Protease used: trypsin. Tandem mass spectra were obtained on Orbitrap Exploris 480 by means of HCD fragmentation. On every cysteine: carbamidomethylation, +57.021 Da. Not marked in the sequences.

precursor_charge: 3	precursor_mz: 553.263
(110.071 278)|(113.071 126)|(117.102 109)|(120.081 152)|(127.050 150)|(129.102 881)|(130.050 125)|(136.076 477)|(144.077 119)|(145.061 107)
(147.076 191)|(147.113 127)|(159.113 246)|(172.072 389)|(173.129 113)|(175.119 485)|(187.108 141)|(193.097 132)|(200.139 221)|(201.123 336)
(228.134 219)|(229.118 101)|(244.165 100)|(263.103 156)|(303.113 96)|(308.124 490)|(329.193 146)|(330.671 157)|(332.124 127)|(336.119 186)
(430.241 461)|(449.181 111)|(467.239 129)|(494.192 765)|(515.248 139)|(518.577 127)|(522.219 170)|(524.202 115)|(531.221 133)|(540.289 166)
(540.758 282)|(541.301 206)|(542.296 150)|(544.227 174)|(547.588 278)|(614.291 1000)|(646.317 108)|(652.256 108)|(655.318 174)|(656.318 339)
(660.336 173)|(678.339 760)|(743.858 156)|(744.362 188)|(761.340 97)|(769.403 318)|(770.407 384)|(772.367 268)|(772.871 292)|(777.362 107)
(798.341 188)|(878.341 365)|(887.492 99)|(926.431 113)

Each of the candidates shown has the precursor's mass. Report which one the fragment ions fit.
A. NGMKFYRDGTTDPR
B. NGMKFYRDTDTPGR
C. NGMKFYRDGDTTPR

B, namely NGMKFYRDTDTPGR. b and y ions with a match: 10 for A, 12 for B and 10 for C.

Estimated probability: 99%
Interpreted peaks:
614.29 y10^2+
678.34 y11^2+
175.12 y1
136.08 imm Y
430.24 y4
172.07 b2
772.87 y13^2+ M+1
540.76 y9^2+
547.59 precursor-NH3^3+
772.37 y13^2+
744.36 y12^2+ M+1
743.86 y12^2+
120.08 imm F
329.19 y3
515.25 y13^3+
467.24 internal FYR
144.08 a2
646.32 y6
761.34 y7
303.11 b3